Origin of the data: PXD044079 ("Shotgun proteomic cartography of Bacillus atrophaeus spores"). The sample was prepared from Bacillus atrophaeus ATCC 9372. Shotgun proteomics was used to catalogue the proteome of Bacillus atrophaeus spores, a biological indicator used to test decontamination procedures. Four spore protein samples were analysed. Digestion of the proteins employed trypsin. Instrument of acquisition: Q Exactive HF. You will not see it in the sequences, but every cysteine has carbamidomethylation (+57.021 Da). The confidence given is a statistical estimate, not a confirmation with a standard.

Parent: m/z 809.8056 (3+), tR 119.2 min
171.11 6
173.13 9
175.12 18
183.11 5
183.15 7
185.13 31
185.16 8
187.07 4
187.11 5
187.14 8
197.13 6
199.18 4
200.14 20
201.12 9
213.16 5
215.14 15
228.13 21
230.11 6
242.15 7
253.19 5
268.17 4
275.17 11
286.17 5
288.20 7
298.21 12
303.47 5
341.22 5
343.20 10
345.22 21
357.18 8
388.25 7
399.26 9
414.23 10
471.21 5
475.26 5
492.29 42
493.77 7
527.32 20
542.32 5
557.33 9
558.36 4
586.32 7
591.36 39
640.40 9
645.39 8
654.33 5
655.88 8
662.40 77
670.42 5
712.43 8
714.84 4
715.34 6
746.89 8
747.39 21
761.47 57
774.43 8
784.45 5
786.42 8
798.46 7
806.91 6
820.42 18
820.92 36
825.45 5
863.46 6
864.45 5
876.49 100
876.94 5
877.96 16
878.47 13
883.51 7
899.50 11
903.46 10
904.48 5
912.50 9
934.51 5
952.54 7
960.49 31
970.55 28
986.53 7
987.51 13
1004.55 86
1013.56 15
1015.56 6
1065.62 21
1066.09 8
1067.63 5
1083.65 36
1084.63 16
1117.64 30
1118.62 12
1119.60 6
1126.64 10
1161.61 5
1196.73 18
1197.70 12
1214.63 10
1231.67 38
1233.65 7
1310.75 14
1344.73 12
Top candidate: LAITGAIKDSIINLQDVAVFGLR (99%)
Molecular formula: C110H187N29O32
Mass error: +2.2 ppm
Intensity explained: 67%
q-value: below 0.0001
Protein: Ribosome biogenesis GTPase A (rbgA, A0ABM5LW78)
Protein positions: 189-211
Residues the ladder does not order: L1-A2, G5-A6, K8-D9
Fragment ions: internal VA (171.11), internal SI-CO (173.13), y1 (175.12), internal SI-H2O (183.11), b2 (185.13), internal IT-CO (187.14), internal IT-H2O (197.13), internal IN-CO (200.14), internal SI (201.12), internal IT (215.14), internal IN (228.13), internal TGA (230.11), internal LQ (242.15), internal AIT (286.17), y2 (288.20), b3 (298.21), internal IIN (341.22), internal AITG (343.20), y3 (345.22), internal LQD (357.18), b4 (399.26), y4-NH3 (475.26), y4 (492.29), y9-H2O 2+ (493.77), b6 (527.32), b11 2+ (542.32), y5 (591.36), b7 (640.40), b13 2+ (655.88), y6 (662.40), b14 2+ (712.43), y7 (761.47), b16-NH3 2+ (825.45), y8 (876.49), b9 (883.51), b10-H2O (952.54), b10 (970.55), y9-H2O (986.53), y9-NH3 (987.51), y9 (1004.55), b11-H2O (1065.62), b11 (1083.65), y10 (1117.64), b22-NH3 2+ (1118.62), b12 (1196.73), y11-NH3 (1214.63), y11 (1231.67), b13 (1310.75)